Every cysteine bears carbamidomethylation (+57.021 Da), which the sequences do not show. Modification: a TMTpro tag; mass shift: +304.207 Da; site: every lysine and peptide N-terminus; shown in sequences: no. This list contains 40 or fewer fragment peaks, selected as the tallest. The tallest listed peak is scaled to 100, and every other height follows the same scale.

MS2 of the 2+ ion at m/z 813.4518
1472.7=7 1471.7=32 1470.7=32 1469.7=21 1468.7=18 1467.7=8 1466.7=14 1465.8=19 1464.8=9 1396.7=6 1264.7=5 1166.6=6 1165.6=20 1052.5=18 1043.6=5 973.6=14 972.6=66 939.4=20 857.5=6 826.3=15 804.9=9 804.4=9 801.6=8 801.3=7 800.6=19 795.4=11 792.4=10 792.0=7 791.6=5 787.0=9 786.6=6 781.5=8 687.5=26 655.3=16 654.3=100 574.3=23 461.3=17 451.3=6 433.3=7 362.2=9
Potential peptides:
- GVLLLGDAYNMR (0.99)
Molecular formula: C66[13C]7H121N17[15N]2O20S
Precursor error: -2.5 ppm
Share of listed intensity explained: 61%
Bond coverage: 8 of 11
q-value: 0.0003
Source protein: Squalene monooxygenase (SQLE, Q14534)
Protein positions: 402-413
Species: Homo sapiens
Observed mass: 1624.889 Da
Residues whose order the peaks leave open: Y9-R12
Assigned peaks: y5 at 654.3 | y7 at 826.3 | y8 at 939.4 | y9 at 1052.5 | y10 at 1165.6 | y11 at 1264.7 | b1 at 362.2 | b2 at 461.3 | b3 at 574.3 | b4 at 687.5 | b5 at 800.6 | b6 at 857.5 | b7 at 972.6 | b8 at 1043.6 | a2 at 433.3 | p-H2O^2+ at 804.4 | y5 13C at 655.3 | b7 13C at 973.6 | y10 13C at 1166.6

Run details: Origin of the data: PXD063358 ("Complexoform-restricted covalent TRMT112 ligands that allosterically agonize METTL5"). The biological material was derived from Homo sapiens. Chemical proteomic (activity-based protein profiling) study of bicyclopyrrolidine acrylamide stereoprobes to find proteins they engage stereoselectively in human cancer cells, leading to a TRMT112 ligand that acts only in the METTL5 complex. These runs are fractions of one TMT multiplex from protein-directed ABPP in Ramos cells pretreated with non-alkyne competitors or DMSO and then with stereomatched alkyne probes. Recorded for this sample: strain: Ramos; material: cells; extract: streptavidin enrichment of probe-labelled proteins (protein-directed ABPP); method: TMT multiplex, MS3, Orbitrap; multiplexed conditions: DMSO or competitors FWG-1A, FWG-1B, FWG-2A, FWG-2B (50 µM, 3 h) followed by alkyne probes FWG-3A, FWG-3B, FWG-4A, FWG-4B (10 µM, 1 h); fraction: 09. Proteolytic enzyme: trypsin. For these spectra the fragmentation method was CID. Expect fragment mass errors of up to 0.5 m/z.